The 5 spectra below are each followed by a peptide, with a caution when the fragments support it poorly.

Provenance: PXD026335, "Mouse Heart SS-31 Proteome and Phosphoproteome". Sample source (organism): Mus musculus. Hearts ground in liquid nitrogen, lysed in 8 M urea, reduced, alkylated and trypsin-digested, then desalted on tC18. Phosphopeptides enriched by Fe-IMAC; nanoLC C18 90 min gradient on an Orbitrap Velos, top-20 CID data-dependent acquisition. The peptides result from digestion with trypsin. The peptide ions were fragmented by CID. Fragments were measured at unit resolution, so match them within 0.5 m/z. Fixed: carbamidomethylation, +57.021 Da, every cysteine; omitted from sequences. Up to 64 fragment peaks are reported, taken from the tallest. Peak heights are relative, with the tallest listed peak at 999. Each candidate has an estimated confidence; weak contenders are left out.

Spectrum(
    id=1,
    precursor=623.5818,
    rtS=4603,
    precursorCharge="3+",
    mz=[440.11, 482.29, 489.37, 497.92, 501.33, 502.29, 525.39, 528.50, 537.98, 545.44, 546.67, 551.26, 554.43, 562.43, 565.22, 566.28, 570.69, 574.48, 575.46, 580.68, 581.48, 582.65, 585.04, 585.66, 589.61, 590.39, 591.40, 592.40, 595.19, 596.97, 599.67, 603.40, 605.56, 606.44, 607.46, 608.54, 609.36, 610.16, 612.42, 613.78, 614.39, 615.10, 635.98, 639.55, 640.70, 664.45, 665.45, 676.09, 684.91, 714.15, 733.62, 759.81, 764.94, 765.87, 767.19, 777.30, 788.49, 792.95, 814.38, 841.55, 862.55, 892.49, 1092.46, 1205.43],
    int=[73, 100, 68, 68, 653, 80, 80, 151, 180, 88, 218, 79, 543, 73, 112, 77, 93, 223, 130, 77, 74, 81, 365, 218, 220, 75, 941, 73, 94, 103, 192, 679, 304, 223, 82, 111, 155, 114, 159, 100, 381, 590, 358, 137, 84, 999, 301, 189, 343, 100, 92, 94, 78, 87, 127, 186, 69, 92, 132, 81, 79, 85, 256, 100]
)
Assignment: RT[Phospho]PS[Phospho]PDYDLYYYR, 98%
Peak identities: 440.11 -> b7-H3PO4²⁺ | 489.37 -> b7²⁺ | 497.92 -> b8-H3PO4²⁺ | 501.33 -> y3 | 502.29 -> y3 M+1 | 528.50 -> y7²⁺ | 537.98 -> b8-H2O²⁺ | 546.67 -> b8²⁺ | 554.43 -> b9-H3PO4²⁺ | 591.40 -> precursor-H3PO4³⁺ | 603.40 -> b9²⁺ | 635.98 -> b10-H3PO4²⁺ | 664.45 -> y4 | 665.45 -> y4 M+1 | 684.91 -> b10²⁺ | 777.30 -> y5 | 814.38 -> b6 | 892.49 -> y6 | 1092.46 -> b8 | 1205.43 -> b9

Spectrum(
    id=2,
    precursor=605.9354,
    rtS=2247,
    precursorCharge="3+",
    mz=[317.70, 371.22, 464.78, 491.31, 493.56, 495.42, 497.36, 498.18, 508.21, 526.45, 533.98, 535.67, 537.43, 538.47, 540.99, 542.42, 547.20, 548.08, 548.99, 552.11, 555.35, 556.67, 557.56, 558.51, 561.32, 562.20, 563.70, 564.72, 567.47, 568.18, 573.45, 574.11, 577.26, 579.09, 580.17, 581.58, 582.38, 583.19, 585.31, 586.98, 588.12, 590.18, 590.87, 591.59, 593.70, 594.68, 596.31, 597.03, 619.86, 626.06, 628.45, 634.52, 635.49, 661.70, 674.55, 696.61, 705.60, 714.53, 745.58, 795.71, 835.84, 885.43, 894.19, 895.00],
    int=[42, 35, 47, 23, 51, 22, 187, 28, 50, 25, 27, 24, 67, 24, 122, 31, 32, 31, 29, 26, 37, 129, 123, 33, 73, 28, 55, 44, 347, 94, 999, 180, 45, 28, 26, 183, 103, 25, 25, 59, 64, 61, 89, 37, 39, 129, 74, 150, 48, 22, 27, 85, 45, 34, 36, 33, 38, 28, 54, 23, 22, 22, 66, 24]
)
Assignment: [Gln->pyro-Glu]-QQSPS[Phospho]PIRHS[Phospho]PSPVR, 25%; [Gln->pyro-Glu]-QQSPS[Phospho]PIRHSPS[Phospho]PVR, 20%; [Gln->pyro-Glu]-QQS[Phospho]PSPIRHS[Phospho]PSPVR, 20%; [Gln->pyro-Glu]-QQS[Phospho]PSPIRHSPS[Phospho]PVR, 15%
The site of the modification is ambiguous.
Peak identities for the leading candidate: 371.22 -> y3 | 497.36 -> y12³⁺ | 555.35 -> y5 | 573.45 -> precursor-H3PO4³⁺ | 574.11 -> b5-NH3 | 590.18 -> b6-H3PO4

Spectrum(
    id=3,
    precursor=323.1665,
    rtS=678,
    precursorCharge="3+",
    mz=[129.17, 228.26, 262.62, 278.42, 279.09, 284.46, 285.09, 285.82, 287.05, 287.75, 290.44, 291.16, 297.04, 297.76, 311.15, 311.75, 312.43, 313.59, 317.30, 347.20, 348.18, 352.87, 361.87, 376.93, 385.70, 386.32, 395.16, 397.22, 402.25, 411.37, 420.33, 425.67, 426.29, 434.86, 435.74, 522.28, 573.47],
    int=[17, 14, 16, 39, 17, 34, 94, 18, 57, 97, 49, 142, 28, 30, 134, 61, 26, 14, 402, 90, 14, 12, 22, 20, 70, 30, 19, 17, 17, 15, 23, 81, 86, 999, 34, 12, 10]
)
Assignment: VKS[Phospho]PETVK, 99%
Peak identities: 311.15 -> b5²⁺ | 317.30 -> precursor-H2O³⁺ | 347.20 -> y3 | 385.70 -> y7-H3PO4²⁺ | 425.67 -> y7-H2O²⁺ | 434.86 -> y7²⁺

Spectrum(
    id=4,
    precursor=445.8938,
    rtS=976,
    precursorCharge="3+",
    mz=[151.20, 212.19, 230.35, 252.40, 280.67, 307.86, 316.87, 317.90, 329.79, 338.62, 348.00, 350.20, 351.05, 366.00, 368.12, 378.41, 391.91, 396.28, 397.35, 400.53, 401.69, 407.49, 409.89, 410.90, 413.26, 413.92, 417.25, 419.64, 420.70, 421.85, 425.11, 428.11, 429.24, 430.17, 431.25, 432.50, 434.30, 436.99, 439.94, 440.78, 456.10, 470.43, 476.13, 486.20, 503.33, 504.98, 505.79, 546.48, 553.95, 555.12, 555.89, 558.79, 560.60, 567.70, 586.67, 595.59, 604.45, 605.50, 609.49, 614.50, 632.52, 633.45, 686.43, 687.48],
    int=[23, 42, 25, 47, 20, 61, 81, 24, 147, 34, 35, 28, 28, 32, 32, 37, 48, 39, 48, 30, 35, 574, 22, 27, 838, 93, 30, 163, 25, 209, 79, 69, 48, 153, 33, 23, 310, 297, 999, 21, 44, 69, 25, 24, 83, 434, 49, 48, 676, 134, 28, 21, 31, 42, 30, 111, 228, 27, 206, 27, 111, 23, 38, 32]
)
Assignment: KTPS[Phospho]PIEAERK, 98%
Peak identities: 316.87 -> y5²⁺ | 396.28 -> b4-H3PO4 | 413.26 -> precursor-H3PO4³⁺ | 421.85 -> y7²⁺ | 439.94 -> precursor-H2O³⁺ | 503.33 -> y4 | 504.98 -> y9-H3PO4²⁺ or y8²⁺ | 546.48 -> b10-H3PO4²⁺ | 553.95 -> y9²⁺ | 595.59 -> b10²⁺ or y10-H2O²⁺ | 604.45 -> y10²⁺ | 632.52 -> y5 | 633.45 -> y5 M+1

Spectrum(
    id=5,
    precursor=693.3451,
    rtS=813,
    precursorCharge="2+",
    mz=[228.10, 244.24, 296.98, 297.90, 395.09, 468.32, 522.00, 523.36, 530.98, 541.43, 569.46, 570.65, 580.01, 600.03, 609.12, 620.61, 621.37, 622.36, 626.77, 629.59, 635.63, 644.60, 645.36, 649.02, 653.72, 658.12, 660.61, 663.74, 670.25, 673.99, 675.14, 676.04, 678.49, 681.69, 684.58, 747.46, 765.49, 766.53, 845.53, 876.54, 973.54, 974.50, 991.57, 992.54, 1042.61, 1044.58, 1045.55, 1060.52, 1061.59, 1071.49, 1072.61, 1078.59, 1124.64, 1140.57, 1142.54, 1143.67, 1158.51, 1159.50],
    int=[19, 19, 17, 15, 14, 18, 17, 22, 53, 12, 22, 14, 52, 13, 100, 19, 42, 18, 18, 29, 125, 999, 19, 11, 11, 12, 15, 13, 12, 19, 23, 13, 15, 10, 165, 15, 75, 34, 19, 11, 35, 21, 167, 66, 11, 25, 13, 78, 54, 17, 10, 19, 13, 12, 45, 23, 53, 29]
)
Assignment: VKS[Phospho]PEPVTSHPK, 98%
Peak identities: 523.36 -> b5-H3PO4 | 530.98 -> y10-H3PO4²⁺ | 569.46 -> y5 | 580.01 -> y10²⁺ | 621.37 -> b5 | 622.36 -> b5 M+1 | 644.60 -> precursor-H3PO4²⁺ | 684.58 -> precursor-H2O²⁺ | 765.49 -> y7 | 766.53 -> y7 M+1 | 973.54 -> y9-H2O | 991.57 -> y9 | 992.54 -> y9 M+1 | 1044.58 -> b10-H3PO4 | 1045.55 -> b10-H3PO4 M+1 | 1060.52 -> y10-H3PO4 | 1061.59 -> y10-H3PO4 M+1 | 1142.54 -> b10 | 1143.67 -> b10 M+1 | 1158.51 -> y10 | 1159.50 -> y10 M+1